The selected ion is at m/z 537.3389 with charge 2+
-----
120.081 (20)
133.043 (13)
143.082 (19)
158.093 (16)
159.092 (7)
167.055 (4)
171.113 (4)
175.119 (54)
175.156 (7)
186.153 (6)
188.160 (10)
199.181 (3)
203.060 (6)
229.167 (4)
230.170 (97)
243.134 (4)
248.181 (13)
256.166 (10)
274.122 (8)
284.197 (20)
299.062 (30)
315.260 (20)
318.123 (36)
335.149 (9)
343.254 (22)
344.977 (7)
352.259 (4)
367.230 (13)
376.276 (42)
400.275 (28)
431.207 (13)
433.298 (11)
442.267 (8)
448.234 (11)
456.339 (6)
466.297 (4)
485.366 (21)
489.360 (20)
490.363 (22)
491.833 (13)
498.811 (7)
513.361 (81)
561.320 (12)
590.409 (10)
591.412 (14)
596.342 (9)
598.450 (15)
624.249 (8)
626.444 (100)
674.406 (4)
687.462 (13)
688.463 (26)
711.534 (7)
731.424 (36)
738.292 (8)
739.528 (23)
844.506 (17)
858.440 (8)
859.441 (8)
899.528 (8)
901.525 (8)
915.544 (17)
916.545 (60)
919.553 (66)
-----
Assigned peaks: 175.12: y1, 335.15: y2, 448.23: y3, 561.32: y4, 674.41: y5, 731.42: y6, 343.25: b1, 400.28: b2, 513.36: b3, 626.44: b4, 739.53: b5, 158.09: y1-NH3, 318.12: y2-NH3, 431.21: y3-NH3, 315.26: a1, 485.37: a3, 598.45: a4, 711.53: a5, 284.20: internal GLL, 133.04: immonium C(cam), 230.17: tag ion
Possible identities:
#1 (+229.16)-LGLLLC(+57.02)R: very high
Elemental formula: C45[13C]4H89N12[15N]O11S; Protein match: Sialoadhesin (SIGLEC1, Q9BZZ2); Organism: Homo sapiens; Observed mass: 1072.663 Da

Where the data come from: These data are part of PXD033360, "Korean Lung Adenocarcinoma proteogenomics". Organism: Homo sapiens. Sample details: material: lung tissue; clinical group: never-smoker lung adenocarcinoma without EGFR or ALK alteration; extract: tryptic peptides, high-pH reversed-phase fraction, global proteome; fraction: 9. Peptides were produced with trypsin as the protease. Spectra were recorded on Q Exactive using HCD fragmentation.